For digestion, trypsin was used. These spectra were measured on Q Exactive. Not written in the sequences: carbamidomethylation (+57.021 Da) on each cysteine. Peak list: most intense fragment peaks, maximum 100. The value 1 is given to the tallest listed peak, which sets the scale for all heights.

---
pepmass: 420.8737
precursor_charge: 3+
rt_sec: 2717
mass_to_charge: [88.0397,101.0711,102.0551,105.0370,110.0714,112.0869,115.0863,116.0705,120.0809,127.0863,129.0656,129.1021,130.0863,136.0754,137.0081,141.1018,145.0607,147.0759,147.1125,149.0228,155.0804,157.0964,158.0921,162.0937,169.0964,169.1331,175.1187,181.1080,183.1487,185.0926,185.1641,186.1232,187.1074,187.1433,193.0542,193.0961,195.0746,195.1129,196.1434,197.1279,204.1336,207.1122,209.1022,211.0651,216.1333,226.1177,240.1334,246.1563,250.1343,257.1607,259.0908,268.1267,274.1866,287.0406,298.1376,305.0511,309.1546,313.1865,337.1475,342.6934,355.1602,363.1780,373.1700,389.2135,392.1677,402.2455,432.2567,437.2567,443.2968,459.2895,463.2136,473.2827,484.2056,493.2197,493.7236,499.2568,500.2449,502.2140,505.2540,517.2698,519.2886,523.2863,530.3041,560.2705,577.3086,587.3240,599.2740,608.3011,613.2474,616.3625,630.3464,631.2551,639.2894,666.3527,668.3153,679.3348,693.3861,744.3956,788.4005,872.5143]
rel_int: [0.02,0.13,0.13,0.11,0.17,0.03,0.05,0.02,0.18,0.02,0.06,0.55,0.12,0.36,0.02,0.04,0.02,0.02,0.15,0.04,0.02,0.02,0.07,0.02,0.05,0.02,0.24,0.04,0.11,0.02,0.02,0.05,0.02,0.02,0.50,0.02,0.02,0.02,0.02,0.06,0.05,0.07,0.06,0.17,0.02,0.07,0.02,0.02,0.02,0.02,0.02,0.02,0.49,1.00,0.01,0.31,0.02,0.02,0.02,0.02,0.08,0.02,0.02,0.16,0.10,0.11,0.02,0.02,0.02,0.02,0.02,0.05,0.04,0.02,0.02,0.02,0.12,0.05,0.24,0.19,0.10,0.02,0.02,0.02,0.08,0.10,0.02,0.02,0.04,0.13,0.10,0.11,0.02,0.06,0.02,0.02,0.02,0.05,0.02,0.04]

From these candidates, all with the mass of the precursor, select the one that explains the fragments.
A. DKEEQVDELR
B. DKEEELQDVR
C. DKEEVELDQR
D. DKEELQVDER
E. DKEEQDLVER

The peptide is DKEEELQDVR (B). The counts of b and y ions that match are 3 for A, 9 for B, 3 for C, 3 for D and 3 for E.

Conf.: very high
Peak annotations: 175.12 -> y(1), 274.19 -> y(2), 389.21 -> y(3), 195.11 -> y(3)(2+), 517.27 -> y(4), 630.35 -> y(5), 373.17 -> b(3), 502.21 -> b(4), 631.26 -> b(5), 158.09 -> y(1)-NH3, 257.16 -> y(2)-NH3, 499.26 -> y(4)-H2O, 500.24 -> y(4)-NH3, 250.13 -> y(4)-H2O(2+), 226.12 -> b(2)-H2O, 355.16 -> b(3)-H2O, 484.21 -> b(4)-H2O, 613.25 -> b(5)-H2O, 88.04 -> a(1), 216.13 -> a(2), 101.07 -> imm Q, 102.06 -> imm E, 112.09 -> imm R-NH3